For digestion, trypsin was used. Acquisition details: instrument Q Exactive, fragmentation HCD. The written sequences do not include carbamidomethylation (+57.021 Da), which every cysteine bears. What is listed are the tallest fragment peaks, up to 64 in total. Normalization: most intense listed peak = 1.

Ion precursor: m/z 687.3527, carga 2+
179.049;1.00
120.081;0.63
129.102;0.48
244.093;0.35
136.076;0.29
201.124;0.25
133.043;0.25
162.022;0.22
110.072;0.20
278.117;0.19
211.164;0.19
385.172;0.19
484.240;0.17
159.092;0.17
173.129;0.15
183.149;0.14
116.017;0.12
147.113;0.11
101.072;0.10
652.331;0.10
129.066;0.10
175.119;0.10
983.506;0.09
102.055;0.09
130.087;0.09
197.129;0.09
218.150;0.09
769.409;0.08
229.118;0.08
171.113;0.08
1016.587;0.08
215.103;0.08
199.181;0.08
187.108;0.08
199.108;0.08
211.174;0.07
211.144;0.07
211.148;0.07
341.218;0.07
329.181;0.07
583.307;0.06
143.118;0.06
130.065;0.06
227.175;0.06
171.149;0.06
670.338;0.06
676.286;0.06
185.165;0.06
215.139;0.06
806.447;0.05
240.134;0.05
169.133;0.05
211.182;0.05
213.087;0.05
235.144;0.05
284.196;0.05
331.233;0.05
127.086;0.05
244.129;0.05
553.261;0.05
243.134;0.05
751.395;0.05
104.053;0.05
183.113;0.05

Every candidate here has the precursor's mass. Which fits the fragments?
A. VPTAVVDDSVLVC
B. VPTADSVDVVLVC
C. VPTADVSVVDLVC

Candidate C, VPTADVSVVDLVC.

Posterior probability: 99%
Peak annotations: 179.049: y1 | 278.117: y2 | 197.129: b2 | 484.240: b5 | 583.307: b6 | 670.338: b7 | 769.409: b8 | 983.506: b10 | 652.331: b7-H2O | 751.395: b8-H2O | 169.133: a2 | 385.172: int. PTAD | 133.043: immonium C(cam)